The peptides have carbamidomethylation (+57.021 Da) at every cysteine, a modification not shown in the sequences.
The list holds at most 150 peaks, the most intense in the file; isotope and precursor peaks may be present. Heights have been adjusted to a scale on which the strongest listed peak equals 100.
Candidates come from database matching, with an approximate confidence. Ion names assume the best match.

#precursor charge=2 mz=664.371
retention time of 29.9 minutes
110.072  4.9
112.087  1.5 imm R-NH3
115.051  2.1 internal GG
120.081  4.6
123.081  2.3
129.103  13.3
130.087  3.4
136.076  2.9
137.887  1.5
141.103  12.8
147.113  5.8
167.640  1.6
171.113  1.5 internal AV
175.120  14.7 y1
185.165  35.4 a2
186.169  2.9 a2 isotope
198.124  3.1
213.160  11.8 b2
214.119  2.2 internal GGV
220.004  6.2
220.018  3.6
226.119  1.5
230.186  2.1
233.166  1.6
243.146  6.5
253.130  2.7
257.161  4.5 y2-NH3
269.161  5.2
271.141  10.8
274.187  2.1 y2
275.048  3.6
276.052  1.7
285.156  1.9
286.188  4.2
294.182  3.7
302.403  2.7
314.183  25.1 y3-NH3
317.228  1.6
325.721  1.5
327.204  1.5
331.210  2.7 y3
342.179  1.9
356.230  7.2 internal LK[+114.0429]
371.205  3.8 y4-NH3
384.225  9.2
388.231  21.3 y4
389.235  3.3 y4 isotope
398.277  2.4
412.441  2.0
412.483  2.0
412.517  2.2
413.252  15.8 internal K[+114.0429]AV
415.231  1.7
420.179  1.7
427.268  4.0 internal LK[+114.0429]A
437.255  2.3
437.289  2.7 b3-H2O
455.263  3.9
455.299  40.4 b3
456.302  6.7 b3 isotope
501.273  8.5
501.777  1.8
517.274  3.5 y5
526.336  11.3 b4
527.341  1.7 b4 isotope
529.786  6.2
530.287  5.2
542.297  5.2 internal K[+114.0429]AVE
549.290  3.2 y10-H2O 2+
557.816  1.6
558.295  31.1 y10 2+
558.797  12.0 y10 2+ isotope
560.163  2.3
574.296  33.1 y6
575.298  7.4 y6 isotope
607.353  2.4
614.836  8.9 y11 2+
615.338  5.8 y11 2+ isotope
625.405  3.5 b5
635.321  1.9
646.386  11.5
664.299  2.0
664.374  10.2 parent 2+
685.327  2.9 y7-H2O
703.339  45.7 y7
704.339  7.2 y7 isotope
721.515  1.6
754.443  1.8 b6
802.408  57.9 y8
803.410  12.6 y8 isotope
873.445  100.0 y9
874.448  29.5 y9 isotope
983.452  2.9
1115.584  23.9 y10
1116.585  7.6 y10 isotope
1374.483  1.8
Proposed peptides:
1) VLK[+114.0429]AVEGEGGVR - 99%
Modifications: a diglycine remnant of ubiquitin on K3
Intensity explained: 76%
Bond coverage: 11 of 11
Protein: Meckelin (TMEM67, Q5HYA8)
Position in protein: 648-659
Taxon: Homo sapiens

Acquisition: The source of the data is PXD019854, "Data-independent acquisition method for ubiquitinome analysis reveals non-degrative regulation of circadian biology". Source species: Homo sapiens. The sample: strain: U2OS; material: cells; treatment: MG132 (proteasome inhibitor); dose: 10 µM; time: 4 h; medium: DMEM with 10% fetal bovine serum; extract: diGly (K-ε-GG) antibody enrichment; fraction: pool P1. The protease here was trypsin. Run on Q Exactive, fragmented with HCD.